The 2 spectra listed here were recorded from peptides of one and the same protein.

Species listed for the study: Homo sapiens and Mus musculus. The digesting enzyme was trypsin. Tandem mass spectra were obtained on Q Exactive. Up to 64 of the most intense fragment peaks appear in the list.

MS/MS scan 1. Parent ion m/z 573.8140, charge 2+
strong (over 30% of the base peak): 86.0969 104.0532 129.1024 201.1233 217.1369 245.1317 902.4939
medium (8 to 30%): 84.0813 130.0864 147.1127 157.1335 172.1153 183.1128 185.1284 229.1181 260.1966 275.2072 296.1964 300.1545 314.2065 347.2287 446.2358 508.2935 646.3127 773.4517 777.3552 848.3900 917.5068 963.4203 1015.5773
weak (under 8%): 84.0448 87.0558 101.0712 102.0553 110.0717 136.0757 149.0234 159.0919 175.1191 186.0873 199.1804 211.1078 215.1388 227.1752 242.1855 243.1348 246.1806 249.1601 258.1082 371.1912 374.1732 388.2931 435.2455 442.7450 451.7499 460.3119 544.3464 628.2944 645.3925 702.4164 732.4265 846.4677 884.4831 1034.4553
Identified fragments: 147.1127 y1 +K; 275.2072 y2 +K; 388.2931 y3 +L; 702.4164 y6 +ENA; 773.4517 y7 +A; 902.4939 y8 +E; 451.7499 y8 2+; 1015.5773 y9 +L; 508.2935 y9 2+; 245.1317 b2 +ML; 374.1732 b3 +E; 129.1024 y1-H2O; 130.0864 y1-NH3; 884.4831 y8-H2O; 442.7450 y8-H2O 2+; 217.1369 a2; 186.0873 internal NA; 215.1388 internal LE-CO; 242.1855 internal LK; 243.1348 internal LE; 84.0448 imm E-H2O; 84.0813 imm K-NH3; 86.0969 imm L/I; 87.0558 imm N; 102.0553 imm E; 104.0532 imm M
Peptide: MLEAENALKK
Match confidence: firm
Further peaks fit a co-eluting peptide: LADAMAESPSR, 2+, precursor 574.27. Ions: 175.1191 y1; 185.1284 b2; 300.1545 b3; 371.1912 b4; 446.2358 y4; 646.3127 y6; 777.3552 y7; 848.3900 y8; 963.4203 y9; 1034.4553 y10

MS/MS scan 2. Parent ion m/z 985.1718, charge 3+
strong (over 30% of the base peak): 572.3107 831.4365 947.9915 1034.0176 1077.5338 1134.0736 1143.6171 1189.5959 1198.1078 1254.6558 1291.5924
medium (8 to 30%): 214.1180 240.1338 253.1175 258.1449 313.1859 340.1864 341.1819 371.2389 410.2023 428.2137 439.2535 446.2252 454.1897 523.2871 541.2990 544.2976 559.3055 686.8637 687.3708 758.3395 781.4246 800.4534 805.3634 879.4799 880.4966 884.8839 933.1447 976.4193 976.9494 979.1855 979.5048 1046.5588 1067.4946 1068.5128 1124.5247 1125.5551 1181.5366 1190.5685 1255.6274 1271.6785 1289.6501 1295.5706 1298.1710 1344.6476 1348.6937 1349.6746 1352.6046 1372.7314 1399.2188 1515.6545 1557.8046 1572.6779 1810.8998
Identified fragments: 371.2389 y3 +PVR; 831.4365 y7; 1046.5588 y9 +SK; 1143.6171 y10 +P; 572.3107 y10 2+; 1271.6785 y11 +Q; 1372.7314 y12 +T; 686.8637 y12 2+; 1557.8046 y14 +NA; 947.9915 y17 2+ +HSI; 1034.0176 y19 2+ +GD; 1077.5338 y20 2+ +S; 1134.0736 y21 2+ +I; 1198.1078 y22 2+ +Q; 1254.6558 y23 2+ +L; 1298.1710 y24 2+ +S; 1348.6937 y25 2+ +T; 1399.2188 y26 2+ +T; 933.1447 y26 3+; 258.1449 b3 +GVT; 446.2252 b5 +TS; 559.3055 b6 +L; 687.3708 b7 +Q; 800.4534 b8 +I; 1810.8998 b18; 1125.5551 y21-NH3 2+; 1189.5959 y22-NH3 2+; 1289.6501 y24-NH3 2+; 240.1338 b3-H2O; 341.1819 b4-H2O; 428.2137 b5-H2O; 541.2990 b6-H2O; 979.5048 precursor-NH3 3+; 313.1859 internal PSK
Peptide: GVTTSLQISGDHSINATQPSKPYAEPVR
Match confidence: firm

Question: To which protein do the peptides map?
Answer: Rho GTPase-activating protein 29 (ARHGAP29, Q52LW3, Homo sapiens).

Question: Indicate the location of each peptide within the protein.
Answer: MLEAENALKK (318-327), GVTTSLQISGDHSINATQPSKPYAEPVR (1106-1133).

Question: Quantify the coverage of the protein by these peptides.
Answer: 38 of 1261 residues, which is 3%.